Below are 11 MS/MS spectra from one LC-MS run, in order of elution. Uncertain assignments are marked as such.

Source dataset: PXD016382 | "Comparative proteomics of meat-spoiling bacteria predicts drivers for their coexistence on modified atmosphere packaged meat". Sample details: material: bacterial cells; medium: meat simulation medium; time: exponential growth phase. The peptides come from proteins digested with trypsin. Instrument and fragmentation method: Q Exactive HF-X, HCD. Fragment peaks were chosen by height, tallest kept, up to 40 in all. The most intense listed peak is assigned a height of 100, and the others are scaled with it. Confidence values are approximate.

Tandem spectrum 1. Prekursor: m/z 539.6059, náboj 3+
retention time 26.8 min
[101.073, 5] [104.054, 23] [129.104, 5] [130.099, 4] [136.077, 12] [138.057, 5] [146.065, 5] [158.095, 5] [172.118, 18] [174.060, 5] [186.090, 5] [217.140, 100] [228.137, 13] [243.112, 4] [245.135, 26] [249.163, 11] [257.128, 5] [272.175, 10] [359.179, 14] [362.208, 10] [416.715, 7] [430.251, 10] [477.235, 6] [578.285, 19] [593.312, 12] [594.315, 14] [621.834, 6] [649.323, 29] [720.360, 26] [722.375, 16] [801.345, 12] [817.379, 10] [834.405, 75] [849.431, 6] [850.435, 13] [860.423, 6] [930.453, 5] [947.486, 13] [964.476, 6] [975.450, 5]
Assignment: YAFRMLNAATDSQK isolated at M+1
Match confidence: 0.95
Ions assigned:
  362.208 y3+ +SQK
  477.235 y4+ +D
  578.285 y5+ +T
  649.323 y6+ +A
  720.360 y7+ +A
  834.405 y8+ +N
  947.486 y9+ +L
  129.104 y1-H2O+
  817.379 y8-NH3+
  257.128 int(NAA)
  359.179 int(MLN)
  101.073 imm Q
  104.054 imm M
  136.077 imm Y

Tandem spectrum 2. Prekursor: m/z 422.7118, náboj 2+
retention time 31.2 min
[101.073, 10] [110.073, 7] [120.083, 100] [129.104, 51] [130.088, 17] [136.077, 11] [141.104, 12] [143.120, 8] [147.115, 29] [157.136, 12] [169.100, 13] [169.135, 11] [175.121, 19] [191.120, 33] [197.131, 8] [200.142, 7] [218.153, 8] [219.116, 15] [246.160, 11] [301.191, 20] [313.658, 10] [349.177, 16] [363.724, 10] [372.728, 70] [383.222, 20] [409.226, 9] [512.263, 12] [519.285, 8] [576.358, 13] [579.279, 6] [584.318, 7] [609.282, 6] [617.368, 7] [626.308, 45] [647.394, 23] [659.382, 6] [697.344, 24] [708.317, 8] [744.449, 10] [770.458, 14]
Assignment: FANEHAR
Match confidence: 0.99
Ions assigned:
  175.121 y1+ +R
  246.160 y2+ +A
  383.222 y3+ +H
  512.263 y4+ +E
  626.308 y5+ +N
  313.658 y5++
  697.344 y6+ +A
  349.177 y6++
  219.116 b2+ +FA
  609.282 y5-NH3+
  191.120 a2+
  110.073 imm H
  120.083 imm F

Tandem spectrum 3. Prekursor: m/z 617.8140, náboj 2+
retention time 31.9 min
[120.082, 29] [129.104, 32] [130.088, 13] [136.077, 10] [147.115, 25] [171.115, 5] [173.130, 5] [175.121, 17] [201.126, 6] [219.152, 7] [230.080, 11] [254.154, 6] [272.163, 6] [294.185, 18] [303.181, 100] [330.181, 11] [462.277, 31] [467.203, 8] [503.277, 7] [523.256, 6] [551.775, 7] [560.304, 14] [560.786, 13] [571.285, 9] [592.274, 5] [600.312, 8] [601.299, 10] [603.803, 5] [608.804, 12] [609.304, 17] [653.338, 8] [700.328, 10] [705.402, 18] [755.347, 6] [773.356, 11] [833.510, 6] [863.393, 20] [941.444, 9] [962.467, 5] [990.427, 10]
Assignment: IGTVYEHMQR isolated at M+1
Match confidence: 0.99
Ions assigned:
  175.121 y1+ +R
  303.181 y2+ +Q
  571.285 y4+ +HM
  700.328 y5+ +E
  863.393 y6+ +Y
  962.467 y7+ +V
  171.115 b2+ +IG
  272.163 b3+ +T
  523.256 y8-H2O++
  254.154 b3-H2O+
  608.804 parent-NH3++
  136.077 imm Y
  609.304 parent-NH3++ 13C

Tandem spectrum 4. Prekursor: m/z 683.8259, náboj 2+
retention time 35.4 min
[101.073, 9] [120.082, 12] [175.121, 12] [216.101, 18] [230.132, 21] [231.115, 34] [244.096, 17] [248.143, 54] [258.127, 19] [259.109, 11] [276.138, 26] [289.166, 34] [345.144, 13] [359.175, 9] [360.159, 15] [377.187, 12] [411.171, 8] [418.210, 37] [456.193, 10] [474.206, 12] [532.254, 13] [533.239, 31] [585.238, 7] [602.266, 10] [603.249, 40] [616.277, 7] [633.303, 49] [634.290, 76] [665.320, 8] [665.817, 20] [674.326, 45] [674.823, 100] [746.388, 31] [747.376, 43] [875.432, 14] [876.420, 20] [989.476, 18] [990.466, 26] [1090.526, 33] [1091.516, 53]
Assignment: QFTNEITN(deam)ENR
Match confidence: 0.95
Ions assigned:
  175.121 y1+ +R
  289.166 y2+ +N
  418.210 y3+ +E
  533.239 y4+ +N(deam)
  634.290 y5+ +T
  747.376 y6+ +I
  876.420 y7+ +E
  990.466 y8+ +N
  1091.516 y9+ +T
  276.138 b2+ +QF
  377.187 b3+ +T
  616.277 y5-H2O+
  258.127 b2-H2O+
  259.109 b2-NH3+
  359.175 b3-H2O+
  360.159 b3-NH3+
  474.206 b4-NH3+
  602.266 b5-H2O+
  603.249 b5-NH3+
  101.073 a1+
  248.143 a2+
  674.823 parent-H2O++
  216.101 int(TN)
  244.096 int(NE)
  345.144 int(TNE)
  120.082 imm F

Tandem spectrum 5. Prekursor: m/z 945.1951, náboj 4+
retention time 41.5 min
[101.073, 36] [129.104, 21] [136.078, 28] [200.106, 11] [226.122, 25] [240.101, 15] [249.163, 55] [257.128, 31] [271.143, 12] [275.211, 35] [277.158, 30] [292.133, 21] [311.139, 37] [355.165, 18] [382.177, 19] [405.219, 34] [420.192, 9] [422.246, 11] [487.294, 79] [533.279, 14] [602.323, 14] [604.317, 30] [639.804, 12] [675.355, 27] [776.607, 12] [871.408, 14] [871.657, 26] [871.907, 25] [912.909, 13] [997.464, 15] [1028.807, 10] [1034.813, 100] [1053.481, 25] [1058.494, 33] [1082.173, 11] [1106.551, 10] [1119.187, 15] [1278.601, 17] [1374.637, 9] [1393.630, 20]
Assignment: LYQQAAPQEGAEGEAKPADDNTVDGDFEEVDPDKK isolated at M+1
Match confidence: 0.90
Ions assigned:
  275.211 y2+ +KK
  487.294 y4+ +PD
  602.323 y5+ +D
  1106.551 y9+
  1278.601 y11+ +GD
  639.804 y11++
  1393.630 y12+ +D
  1053.481 y19++
  1374.637 y26++
  1034.813 y29+++ +PQE
  1058.494 y30+++ +A
  1082.173 y31+++ +A
  277.158 b2+ +LY
  405.219 b3+ +Q
  533.279 b4+ +Q
  604.317 b5+ +A
  675.355 b6+ +A
  129.104 y1-H2O+
  249.163 a2+
  200.106 int(QA)
  226.122 int(PQ)
  257.128 int(QQ)
  271.143 int(QAA)
  292.133 int(YQ)
  355.165 int(PQE)
  420.192 int(YQQ)
  101.073 imm Q
  136.078 imm Y

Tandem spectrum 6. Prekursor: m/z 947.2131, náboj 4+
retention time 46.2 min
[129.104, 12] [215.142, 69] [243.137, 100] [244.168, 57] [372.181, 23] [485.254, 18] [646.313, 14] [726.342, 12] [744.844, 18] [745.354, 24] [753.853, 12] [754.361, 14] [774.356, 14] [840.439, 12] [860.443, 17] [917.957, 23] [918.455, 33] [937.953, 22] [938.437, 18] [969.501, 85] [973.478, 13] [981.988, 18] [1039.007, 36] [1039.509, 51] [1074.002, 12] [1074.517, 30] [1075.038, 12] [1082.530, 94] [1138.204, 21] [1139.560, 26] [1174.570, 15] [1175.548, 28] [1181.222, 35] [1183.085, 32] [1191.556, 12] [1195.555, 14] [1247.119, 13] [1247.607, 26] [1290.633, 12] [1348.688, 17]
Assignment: IEESSEVSKDSVESLSNQDNSAVHEIPEEIQEPK isolated at M+3
Match confidence: 0.80
Next best: IEESSEVSKDSVESLSN(deam)QDNSAVHEIPEEIQEPK isolated at M+2, 0.10
Either deamidation, or the instrument picked a heavier isotope.
Ions assigned (first sequence):
  244.168 y2+ +PK
  969.501 y8+
  485.254 y8++
  1348.688 y11+ +HEI
  860.443 y15++
  917.957 y16++ +D
  981.988 y17++ +Q
  1039.007 y18++ +N
  1082.530 y19++ +S
  243.137 b2+ +IE
  372.181 b3+ +E
  774.356 b7+
  1191.556 b11+
  1290.633 b12+ +V
  753.853 b14++ +ES
  129.104 y1-H2O+
  973.478 y17-NH3++
  1074.002 y19-NH3++
  744.844 b14-H2O++
  215.142 a2+
  726.342 int(PEEIQE)
  754.361 b14++ 13C
  918.455 y16++ 13C
  1039.509 y18++ 13C

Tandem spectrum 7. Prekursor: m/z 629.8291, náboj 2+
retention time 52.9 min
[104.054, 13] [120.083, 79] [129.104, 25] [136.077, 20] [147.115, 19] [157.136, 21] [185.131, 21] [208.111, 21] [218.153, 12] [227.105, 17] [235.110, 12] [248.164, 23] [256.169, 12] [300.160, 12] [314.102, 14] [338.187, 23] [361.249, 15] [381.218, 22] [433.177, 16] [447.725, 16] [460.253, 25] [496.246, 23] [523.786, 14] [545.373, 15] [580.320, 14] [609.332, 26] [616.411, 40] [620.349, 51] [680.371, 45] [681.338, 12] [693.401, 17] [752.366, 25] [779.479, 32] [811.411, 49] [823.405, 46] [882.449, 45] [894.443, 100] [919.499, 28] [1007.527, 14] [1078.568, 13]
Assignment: ESDFYAALITK isolated at M+1
Match confidence: 0.99
Ions assigned:
  147.115 y1+ +K
  248.164 y2+ +T
  361.249 y3+ +I
  545.373 y5+ +AL
  616.411 y6+ +A
  779.479 y7+ +Y
  129.104 y1-H2O+
  314.102 b3-H2O+
  256.169 int(AAL)
  120.083 imm F
  136.077 imm Y

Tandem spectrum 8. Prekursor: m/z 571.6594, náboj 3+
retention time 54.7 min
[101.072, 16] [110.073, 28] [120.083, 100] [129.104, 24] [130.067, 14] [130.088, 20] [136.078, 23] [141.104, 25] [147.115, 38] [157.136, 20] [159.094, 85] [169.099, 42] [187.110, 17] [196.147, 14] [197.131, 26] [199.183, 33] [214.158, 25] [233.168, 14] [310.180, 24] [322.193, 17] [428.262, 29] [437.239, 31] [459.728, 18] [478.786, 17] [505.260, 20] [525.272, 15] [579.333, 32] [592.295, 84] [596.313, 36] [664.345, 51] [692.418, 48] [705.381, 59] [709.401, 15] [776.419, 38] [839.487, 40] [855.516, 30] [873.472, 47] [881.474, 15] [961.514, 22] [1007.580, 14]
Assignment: IAHLSGIFPAISMQAR isolated at M+1
Match confidence: 0.99
Ions assigned:
  505.260 y4+
  592.295 y5+ +S
  705.381 y6+ +I
  776.419 y7+ +A
  873.472 y8+ +P
  437.239 y8++
  322.193 b3+ +IAH
  579.333 b6+ +LSG
  692.418 b7+ +I
  839.487 b8+ +F
  1007.580 b10+ +PA
  157.136 a2+
  141.104 int(PA-CO)
  169.099 int(PA)
  101.072 imm Q
  110.073 imm H
  120.083 imm F

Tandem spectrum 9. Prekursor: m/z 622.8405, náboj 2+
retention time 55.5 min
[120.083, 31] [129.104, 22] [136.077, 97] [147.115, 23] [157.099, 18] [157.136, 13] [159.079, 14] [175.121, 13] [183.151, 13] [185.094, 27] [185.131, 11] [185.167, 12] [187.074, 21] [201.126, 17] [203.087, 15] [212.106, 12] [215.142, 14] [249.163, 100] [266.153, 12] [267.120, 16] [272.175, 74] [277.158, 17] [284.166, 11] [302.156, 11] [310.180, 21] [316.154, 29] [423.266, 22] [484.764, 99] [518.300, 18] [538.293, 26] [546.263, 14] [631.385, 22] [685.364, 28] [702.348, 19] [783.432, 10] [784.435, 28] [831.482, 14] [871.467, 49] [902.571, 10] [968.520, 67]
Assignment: LSDLLSDLDPR isolated at M+1
Match confidence: 0.70
Ions assigned:
  175.121 y1+ +R
  272.175 y2+ +P
  702.348 y6+
  201.126 b2+ +LS
  316.154 b3+ +D

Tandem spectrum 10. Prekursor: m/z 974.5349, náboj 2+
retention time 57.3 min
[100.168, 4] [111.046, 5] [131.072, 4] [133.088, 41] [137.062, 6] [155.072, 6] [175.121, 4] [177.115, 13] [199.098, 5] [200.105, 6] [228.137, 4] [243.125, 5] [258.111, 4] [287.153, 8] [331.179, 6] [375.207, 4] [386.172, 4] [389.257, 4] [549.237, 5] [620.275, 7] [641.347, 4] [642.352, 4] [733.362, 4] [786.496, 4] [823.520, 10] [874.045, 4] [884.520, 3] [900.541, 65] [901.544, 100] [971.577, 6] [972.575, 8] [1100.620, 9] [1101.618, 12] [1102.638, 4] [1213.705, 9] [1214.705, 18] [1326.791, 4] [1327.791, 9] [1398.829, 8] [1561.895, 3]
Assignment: ADAQYAIIEANGNILTLR isolated at M+2
Match confidence: 0.95
Ions assigned:
  175.121 y1+ +R
  389.257 y3+ +TL
  786.496 y7+
  900.541 y8+ +N
  971.577 y9+ +A
  1100.620 y10+ +E
  1213.705 y11+ +I
  1326.791 y12+ +I
  258.111 b3+ +ADA
  386.172 b4+ +Q
  549.237 b5+ +Y
  620.275 b6+ +A
  733.362 b7+ +I
  901.544 y8+ 13C
  972.575 y9+ 13C
  1101.618 y10+ 13C
  1214.705 y11+ 13C
  1327.791 y12+ 13C

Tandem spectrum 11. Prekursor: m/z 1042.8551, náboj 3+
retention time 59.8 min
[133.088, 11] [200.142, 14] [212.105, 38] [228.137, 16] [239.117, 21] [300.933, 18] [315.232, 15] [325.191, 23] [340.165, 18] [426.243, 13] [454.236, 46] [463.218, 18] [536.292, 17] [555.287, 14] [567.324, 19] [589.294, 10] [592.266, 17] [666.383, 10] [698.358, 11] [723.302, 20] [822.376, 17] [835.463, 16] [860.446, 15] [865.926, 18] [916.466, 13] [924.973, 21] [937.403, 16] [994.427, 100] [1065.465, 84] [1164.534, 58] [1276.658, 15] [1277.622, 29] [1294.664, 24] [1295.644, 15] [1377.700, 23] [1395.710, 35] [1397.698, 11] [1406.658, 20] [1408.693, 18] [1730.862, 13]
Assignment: THTPVWLSDGTVTPNIEIVAGDVMENDSK isolated at M+1
Match confidence: 0.99
Ions assigned:
  463.218 y4+
  592.266 y5+ +E
  723.302 y6+ +M
  822.376 y7+ +V
  937.403 y8+ +D
  994.427 y9+ +G
  1065.465 y10+ +A
  1164.534 y11+ +V
  1277.622 y12+ +I
  1406.658 y13+ +E
  1730.862 y16+ +PNI
  865.926 y16++
  1295.644 y24++
  239.117 b2+ +TH
  340.165 b3+ +T
  536.292 b5+ +PV
  835.463 b7+ +WL
  1294.664 b12+
  1395.710 b13+ +T
  698.358 b13++
  860.446 b16++ +PNI
  924.973 b17++ +E
  589.294 b11-H2O++
  1276.658 b12-H2O+
  1377.700 b13-H2O+
  200.142 int(NI-CO)
  212.105 int(PN)
  228.137 int(NI)
  325.191 int(PNI)
  426.243 int(TPNI)
  454.236 int(PNIE)
  567.324 int(PNIEI)